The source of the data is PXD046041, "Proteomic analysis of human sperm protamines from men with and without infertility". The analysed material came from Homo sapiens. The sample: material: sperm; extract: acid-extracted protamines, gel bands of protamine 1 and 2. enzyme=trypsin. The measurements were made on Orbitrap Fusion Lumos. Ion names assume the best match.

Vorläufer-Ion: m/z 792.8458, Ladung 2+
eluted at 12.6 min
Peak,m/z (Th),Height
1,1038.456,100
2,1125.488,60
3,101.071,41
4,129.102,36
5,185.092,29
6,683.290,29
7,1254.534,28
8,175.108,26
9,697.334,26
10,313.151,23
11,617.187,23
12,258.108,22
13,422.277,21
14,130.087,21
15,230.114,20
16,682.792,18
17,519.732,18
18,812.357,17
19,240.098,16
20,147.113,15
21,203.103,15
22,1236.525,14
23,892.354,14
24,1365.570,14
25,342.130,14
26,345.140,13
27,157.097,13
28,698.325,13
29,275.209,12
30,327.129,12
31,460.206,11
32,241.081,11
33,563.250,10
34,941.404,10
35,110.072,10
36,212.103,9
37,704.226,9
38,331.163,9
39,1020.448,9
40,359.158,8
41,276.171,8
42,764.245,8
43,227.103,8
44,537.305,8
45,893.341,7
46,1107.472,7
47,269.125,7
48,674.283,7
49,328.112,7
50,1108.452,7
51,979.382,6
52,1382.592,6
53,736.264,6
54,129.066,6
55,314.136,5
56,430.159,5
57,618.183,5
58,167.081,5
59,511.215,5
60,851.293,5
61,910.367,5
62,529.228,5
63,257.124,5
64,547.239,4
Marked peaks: 147.113 [y1 +K]; 275.209 [y2 +K]; 422.277 [y3 +F]; 537.305 [y4 +D]; 697.334 [y5 +C(cam)]; 812.357 [y6 +D]; 941.404 [y7 +E]; 1038.456 [y8 +P]; 519.732 [y8++]; 1125.488 [y9 +S]; 563.250 [y9++]; 1254.534 [y10 +Q(deam)]; 1382.592 [y11 +Q]; 203.103 [b2 +TT]; 331.163 [b3 +Q]; 460.206 [b4 +Q(deam)]; 547.239 [b5 +S]; 129.102 [y1-H2O]; 130.087 [y1-NH3]; 1020.448 [y8-H2O]; 511.215 [y8-NH3++]; 1107.472 [y9-H2O]; 1236.525 [y10-H2O]; 1365.570 [y11-NH3]; 682.792 [y11-H2O++]; 683.290 [y11-NH3++]; 185.092 [b2-H2O]; 313.151 [b3-H2O]; 314.136 [b3-NH3]; 529.228 [b5-H2O]; 175.108 [a2]; 212.103 [internal-TQ-H2O]; 227.103 [internal-PE]; 230.114 [internal-TQ]; 258.108 [internal-QQ(deam)]; 276.171 [internal-FK]; 327.129 [internal-QQ(deam)S-H2O]; 342.130 [internal-PED]; 345.140 [internal-QQ(deam)S]; 359.158 [internal-TQQ(deam)]; 617.187 [internal-PEDC(cam)D]; 101.071 [Q immonium]
Proposed peptides:
- TTQQ(deam)SPEDC(cam)DFKK: 0.99
Modified residues: deamidation on Q4 and carbamidomethylation on C9; Elemental formula: C65H101N17O27S; Theoretical neutral mass: 1583.6774 Da; Intensity explained: 82%; Observed mass: 1583.677 Da; Residues the ladder does not order: none